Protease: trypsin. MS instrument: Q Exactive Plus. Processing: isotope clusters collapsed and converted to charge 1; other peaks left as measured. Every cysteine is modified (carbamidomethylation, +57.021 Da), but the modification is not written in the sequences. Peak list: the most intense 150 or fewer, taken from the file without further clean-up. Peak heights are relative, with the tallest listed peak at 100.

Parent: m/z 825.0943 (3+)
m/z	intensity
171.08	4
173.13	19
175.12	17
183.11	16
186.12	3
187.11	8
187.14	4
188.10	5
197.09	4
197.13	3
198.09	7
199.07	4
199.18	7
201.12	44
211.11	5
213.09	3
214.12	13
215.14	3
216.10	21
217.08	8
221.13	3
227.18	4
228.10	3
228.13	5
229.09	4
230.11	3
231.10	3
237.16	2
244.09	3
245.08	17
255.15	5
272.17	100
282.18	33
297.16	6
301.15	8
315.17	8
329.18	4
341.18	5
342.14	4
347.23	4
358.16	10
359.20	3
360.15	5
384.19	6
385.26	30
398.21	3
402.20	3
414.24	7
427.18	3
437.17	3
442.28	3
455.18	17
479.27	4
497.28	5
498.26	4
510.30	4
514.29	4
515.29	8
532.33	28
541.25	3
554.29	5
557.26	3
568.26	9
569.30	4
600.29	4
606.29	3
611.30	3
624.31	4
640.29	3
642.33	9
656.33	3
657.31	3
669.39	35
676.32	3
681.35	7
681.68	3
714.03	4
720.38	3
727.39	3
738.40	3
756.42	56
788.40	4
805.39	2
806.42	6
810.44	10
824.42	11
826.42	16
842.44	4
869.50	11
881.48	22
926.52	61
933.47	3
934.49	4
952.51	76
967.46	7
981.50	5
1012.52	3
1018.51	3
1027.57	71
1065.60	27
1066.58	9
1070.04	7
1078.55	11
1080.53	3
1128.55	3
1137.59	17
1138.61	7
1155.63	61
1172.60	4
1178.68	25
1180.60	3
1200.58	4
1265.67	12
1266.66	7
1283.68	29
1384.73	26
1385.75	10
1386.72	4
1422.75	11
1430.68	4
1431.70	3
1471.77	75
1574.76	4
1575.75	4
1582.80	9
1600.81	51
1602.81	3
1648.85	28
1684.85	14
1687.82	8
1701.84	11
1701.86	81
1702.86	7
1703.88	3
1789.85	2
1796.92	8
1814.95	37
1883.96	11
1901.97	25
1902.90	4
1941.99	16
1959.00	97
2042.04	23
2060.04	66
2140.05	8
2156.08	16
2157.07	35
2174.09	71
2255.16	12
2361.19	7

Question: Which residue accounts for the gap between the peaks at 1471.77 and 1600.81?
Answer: Measured gap 129.04 versus residue mass 129.04: a match to glutamate (E).

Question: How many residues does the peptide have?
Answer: Length: 23 residues.

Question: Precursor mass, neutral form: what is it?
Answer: Subtract 1.00728 from the m/z and multiply the result by 3: 2472.261 Da.

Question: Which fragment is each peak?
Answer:
y1 +R: 175.12
y2 +P: 272.17
y3 +I: 385.26
y4 +F: 532.33
y5 +H: 669.39
y6 +S: 756.42
y7 +L: 869.50
y8 +G: 926.52
y9 +T: 1027.57
y9 2+: 514.29
y10 +Q: 1155.63
y11 +Q: 1283.68
y12 +T: 1384.73
y13 +S: 1471.77
y14 +E: 1600.81
y15 +T: 1701.86
y16 +L: 1814.95
y17 +S: 1901.97
y18 +G: 1959.00
y19 +T: 2060.04
y20 +N: 2174.09
y22 2+ +SV: 1180.60
b2 +LS: 201.12
b4 +VN: 414.24
b5 +T: 515.29
y2-NH3: 255.15
y10-NH3: 1138.61
y11-H2O: 1265.67
y14-H2O: 1582.80
y15-NH3: 1684.85
y15-H2O 2+: 842.44
y16-H2O: 1796.92
y17-H2O: 1883.96
y19-H2O: 2042.04
y20-H2O: 2156.08
y20-NH3: 2157.07
y20-H2O 2+: 1078.55
y21-H2O: 2255.16
b2-H2O: 183.11
b3-H2O: 282.18
b5-H2O: 497.28
b6-H2O: 554.29
a2: 173.13
int. VN-CO: 186.12
int. SV: 187.11
int. LT-CO: 187.14
int. NT-CO: 188.10
int. LT-H2O: 197.13
int. NT-H2O: 198.09
int. ES-H2O: 199.07
int. TE-H2O: 213.09
int. VN: 214.12
int. LT: 215.14
int. NT: 216.10
int. ES: 217.08
int. TQ: 230.11
int. TE: 231.10
int. VNT-H2O: 297.16
int. SVN: 301.15
int. VNT: 315.17
int. TGSL: 359.20
int. NTGS: 360.15
int. SVNT: 402.20
y15 isotope: 1702.86

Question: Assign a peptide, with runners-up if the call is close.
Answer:
1. LSVNTGSLTESTQQTGLSHFIPR [0.99]

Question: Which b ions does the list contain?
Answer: b2, b4 and b5.

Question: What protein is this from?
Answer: Peptidase M16 (TUM16652_40750, A0ABD0BVN2), residues 61 to 83 (other genes whose proteins hold it: 1).